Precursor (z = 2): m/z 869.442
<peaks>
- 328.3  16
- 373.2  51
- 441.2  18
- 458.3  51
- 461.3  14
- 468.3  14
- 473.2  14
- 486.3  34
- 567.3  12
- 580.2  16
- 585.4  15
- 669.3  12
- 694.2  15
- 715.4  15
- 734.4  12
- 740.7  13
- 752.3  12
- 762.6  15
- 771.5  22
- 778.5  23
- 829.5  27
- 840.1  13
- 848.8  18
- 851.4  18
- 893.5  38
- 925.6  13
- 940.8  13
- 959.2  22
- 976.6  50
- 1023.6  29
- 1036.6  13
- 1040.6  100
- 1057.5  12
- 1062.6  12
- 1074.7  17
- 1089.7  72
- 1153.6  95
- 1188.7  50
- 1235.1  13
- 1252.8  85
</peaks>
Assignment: AGEDIVIFDM[Oxidation]GLNLSK
Conf.: near certain
Lower-ranked matches: -
Elemental formula: C76H124N18O26S | Monoisotopic mass: 1736.8655 Da | Intensity explained: 56% | Residues the ladder does not order: A1-D4, M10-L12, N13-K16
Fragment assignments:
- b(4), 373.2
- a(5), 458.3
- y(4), 461.3
- b(5)-18, 468.3
- b(5), 486.3
- b(6), 585.4
- y(7), 778.5
- y(8), 893.5
- y(9)-17, 1023.6
- y(9), 1040.6
- b(10)-18, 1089.7
- y(10), 1153.6
- y(11), 1252.8

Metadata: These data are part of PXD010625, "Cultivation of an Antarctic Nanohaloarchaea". The enzyme used for digestion was trypsin. The mass spectrometer was Orbitrap Fusion Lumos. Fragment tolerance: 0.5 m/z.